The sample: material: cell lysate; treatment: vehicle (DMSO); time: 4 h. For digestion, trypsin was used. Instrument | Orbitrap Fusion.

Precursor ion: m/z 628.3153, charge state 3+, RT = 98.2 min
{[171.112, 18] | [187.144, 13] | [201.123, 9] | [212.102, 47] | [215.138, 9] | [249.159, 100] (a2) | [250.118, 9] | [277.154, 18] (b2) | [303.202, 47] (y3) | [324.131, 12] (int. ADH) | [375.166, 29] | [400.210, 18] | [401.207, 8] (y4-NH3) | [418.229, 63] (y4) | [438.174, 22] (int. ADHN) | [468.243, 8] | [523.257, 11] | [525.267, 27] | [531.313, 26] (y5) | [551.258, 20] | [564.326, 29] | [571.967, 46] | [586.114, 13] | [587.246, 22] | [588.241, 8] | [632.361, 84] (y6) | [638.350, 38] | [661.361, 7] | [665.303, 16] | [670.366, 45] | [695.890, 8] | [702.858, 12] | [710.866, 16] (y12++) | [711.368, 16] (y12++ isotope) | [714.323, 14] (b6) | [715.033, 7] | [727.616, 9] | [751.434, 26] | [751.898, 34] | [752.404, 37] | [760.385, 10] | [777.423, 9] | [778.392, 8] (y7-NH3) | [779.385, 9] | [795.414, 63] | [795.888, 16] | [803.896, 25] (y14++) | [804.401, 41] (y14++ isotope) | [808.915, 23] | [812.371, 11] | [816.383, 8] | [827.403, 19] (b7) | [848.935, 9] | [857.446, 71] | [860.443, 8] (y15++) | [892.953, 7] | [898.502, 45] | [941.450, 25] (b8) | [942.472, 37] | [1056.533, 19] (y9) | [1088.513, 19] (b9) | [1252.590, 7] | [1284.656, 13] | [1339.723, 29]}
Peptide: YIADHNINFYTIDGVK
How sure: firm
Other candidates: none
Theoretical neutral mass: 1881.9261 Da
Matched intensity: 38%
Backbone bonds with an ion: 11 of 15
Protein match: Pyruvate:ferredoxin (Flavodoxin) oxidoreductase (nifJ, A0ABV1D9L2)
Species: Enterocloster hominis
Measured neutral mass: 1881.924 Da
Probable co-eluting peptide: VAPNYPDTKFLLGTGYK (3+), giving b2 171.112, y4 468.243, y5 525.267, y6 638.350, y7 751.434, y8 898.502, y12 1339.723